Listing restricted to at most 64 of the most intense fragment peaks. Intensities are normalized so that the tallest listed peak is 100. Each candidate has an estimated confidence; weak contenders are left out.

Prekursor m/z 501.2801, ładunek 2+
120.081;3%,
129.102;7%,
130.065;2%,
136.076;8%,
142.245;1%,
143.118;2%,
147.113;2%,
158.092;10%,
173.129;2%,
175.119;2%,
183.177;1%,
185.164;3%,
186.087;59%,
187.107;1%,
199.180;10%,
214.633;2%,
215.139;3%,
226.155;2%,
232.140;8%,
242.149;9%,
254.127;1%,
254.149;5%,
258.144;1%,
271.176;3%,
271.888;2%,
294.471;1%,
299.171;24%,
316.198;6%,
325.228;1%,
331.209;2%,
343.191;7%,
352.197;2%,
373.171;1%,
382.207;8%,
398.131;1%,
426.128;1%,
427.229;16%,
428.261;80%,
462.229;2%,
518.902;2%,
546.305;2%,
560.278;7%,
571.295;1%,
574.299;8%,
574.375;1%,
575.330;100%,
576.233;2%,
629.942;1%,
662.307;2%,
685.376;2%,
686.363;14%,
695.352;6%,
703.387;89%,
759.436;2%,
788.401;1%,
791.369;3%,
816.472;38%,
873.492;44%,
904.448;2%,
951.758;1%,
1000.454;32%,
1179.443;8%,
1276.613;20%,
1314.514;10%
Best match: (cam)-QIQKNWK
Assignment confidence: likely, 70%
Other candidates: another sequence or form (unlikely, 30%)
What each peak is: y4 575.330; y5 703.387; b1 186.087; y6 816.472; b2 299.171; b3 427.229; y5-17 686.363; a1 158.092; int IQ 242.149; y1-18 129.102; a2 271.176; y5^2+ 352.197; y1 147.113

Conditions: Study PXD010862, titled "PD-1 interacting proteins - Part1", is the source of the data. This sample is of Mus musculus origin. Conditions of this sample: material: CD4+ effector T cells; extract: Strep-Tactin affinity purification of PD-1 complexes. The peptides result from digestion with trypsin. The instrument in this experiment was Orbitrap Fusion Lumos. Where isotope peaks gave a fragment's charge, it was converted to its singly charged m/z.